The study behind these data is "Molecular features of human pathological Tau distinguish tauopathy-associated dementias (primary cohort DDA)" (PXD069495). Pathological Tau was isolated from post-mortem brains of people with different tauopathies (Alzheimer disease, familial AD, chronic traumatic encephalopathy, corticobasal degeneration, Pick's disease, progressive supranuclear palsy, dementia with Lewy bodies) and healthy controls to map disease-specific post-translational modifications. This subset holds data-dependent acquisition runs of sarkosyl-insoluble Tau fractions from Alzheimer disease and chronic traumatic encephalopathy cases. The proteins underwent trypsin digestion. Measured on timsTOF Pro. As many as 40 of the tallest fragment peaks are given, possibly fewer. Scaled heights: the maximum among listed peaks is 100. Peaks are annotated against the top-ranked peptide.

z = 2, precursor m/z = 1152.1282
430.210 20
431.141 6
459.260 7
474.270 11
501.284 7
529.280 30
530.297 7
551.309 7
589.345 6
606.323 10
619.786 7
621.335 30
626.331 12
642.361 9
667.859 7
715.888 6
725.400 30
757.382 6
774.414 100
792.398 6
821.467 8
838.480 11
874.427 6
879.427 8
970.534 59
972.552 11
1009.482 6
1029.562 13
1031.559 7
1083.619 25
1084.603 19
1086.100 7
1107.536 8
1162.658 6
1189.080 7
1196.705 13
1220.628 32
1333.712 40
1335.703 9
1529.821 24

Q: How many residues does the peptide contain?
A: Residues: 22.

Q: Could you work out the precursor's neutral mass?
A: Neutral mass: 2302.242 Da; formula: (m/z − 1.00728) × 2.

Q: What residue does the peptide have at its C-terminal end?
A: Asparagine, i.e. N.

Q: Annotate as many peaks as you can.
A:
- 459.260: y4
- 606.323: y5
- 774.414: y7
- 970.534: y9
- 1083.619: y10
- 1196.705: y11
- 621.335: b6
- 792.398: b8
- 879.427: b9
- 1107.536: b11
- 1220.628: b12
- 1333.712: b13
- 715.888: b14++
- 1529.821: b15
- 1029.562: b20++
- 1086.100: b21++
- 757.382: y7-NH3
- 430.210: PAFN internal
- 474.270: FNVI internal
- 529.280: PAFNV internal
- 626.331: PVPAFN internal
- 642.361: PAFNVI internal

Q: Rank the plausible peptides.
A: HIADLAGNSEVILPVPAFNVIN (prob. 99%)

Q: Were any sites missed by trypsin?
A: Missed cleavages: none.

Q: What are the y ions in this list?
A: y4, y5, y7, y9, y10 and y11.

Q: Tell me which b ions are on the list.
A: b6, b8, b9, b11, b12, b13, b14, b15, b20 and b21.